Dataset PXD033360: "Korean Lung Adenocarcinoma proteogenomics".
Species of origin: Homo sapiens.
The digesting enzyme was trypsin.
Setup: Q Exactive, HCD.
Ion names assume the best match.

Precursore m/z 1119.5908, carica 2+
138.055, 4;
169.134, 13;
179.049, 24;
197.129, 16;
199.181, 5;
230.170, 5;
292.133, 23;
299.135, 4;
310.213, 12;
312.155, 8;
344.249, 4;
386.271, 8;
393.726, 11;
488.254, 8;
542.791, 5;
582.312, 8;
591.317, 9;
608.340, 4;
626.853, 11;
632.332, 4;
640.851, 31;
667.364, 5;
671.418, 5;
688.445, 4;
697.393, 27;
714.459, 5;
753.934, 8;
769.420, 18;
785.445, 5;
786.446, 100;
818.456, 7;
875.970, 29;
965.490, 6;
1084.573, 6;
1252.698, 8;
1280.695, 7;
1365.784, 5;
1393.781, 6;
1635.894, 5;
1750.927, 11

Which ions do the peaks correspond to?
179.049 -> y_1+ +C(+57.02), 292.133 -> y_2+ +L, 488.254 -> y_4+ +PV, 386.271 -> b_1+ +(+229.16)-R, 671.418 -> b_3+ +WV, 786.446 -> b_4+ +D, 1084.573 -> b_7+ +PNS, 591.317 -> b_8++ +P, 1280.695 -> b_9+ +V, 640.851 -> b_9++, 1393.781 -> b_10+ +L, 697.393 -> b_10++, 753.934 -> b_11++ +L, 1635.894 -> b_12+ +E, 818.456 -> b_12++, 1750.927 -> b_13+ +D, 875.970 -> b_13++, 769.420 -> b_4-NH3+, 582.312 -> b_8-H2O++, 632.332 -> b_9-NH3++, 1252.698 -> a_9+, 1365.784 -> a_10+, 169.134 -> internal PV-CO, 197.129 -> internal PV, 299.135 -> internal PNS, 310.213 -> internal PVL, 312.155 -> internal VDP, 608.340 -> internal PNSPVL, 667.364 -> internal PVLLED, 230.170 -> whole tag

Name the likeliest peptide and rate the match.
(+229.16)-RWVDPNSPVLLEDPVLC(+57.02)
Confidence: 99%

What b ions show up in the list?
b1, b3, b4, b7, b8, b9, b10, b11, b12 and b13.

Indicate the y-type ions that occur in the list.
y1, y2 and y4.

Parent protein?
Aldo-keto reductase family 1 member C3 (AKR1C3, P42330), residues 226 to 242.